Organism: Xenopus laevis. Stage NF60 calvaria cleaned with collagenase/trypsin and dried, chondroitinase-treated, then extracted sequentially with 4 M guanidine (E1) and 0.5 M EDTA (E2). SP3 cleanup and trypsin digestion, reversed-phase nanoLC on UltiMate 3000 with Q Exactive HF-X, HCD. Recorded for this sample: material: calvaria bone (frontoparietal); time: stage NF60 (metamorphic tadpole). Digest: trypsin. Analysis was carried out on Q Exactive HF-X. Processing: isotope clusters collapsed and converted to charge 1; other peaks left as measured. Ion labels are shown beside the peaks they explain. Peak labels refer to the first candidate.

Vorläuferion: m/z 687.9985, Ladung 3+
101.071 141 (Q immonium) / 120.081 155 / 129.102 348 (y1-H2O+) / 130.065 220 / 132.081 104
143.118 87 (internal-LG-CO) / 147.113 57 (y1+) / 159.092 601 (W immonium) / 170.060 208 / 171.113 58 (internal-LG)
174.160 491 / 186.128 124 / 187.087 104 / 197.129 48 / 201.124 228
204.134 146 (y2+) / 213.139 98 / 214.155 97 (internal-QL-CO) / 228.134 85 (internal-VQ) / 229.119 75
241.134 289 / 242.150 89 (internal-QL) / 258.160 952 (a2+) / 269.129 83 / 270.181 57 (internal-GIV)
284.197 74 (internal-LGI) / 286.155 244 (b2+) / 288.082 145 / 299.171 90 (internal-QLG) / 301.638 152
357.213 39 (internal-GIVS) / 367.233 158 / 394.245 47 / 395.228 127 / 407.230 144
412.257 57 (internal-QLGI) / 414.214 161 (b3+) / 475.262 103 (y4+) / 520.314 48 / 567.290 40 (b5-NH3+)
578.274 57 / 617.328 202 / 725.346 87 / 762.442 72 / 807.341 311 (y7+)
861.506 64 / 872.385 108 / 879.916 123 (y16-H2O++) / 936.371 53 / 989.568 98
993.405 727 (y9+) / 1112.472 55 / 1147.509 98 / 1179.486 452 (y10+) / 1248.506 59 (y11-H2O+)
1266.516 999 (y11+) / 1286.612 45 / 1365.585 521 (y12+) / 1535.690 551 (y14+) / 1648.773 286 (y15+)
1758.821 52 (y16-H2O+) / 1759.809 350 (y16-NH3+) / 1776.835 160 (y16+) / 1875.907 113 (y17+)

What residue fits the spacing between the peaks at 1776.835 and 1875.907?
The residue mass of valine (V) is 99.068, which matches the gap of 99.072.

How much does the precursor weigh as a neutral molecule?
2060.974 Da, obtained as 3 × (m/z − 1.00728).

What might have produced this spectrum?
WVQLGIVSWGEGC(cam)DRDGK
Est. probability: 99%

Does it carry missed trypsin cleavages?
missed=1; after R15.